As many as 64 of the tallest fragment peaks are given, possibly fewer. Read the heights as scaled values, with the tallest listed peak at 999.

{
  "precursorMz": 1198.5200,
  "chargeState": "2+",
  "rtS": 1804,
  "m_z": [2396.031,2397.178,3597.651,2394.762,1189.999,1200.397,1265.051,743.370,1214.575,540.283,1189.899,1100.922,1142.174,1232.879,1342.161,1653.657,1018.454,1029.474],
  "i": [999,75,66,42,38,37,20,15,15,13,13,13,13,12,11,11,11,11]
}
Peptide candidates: {"DNLTLWTSDM[Oxidation]QGDAGEEQQNK": "weak"}
Fragment ions:
| m/z | ion |
|---|---|
| 2396.03 | precursor |
| 1190.00 | precursor-17^2 |
| 743.37 | b6 |
| 1653.66 | y15 |
| 1018.45 | y9 |

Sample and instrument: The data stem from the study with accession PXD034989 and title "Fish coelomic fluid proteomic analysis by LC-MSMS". Sample details: organism: Oncorhynchus mykiss. Proteolytic enzyme: trypsin. Instrument of acquisition: timsTOF Pro.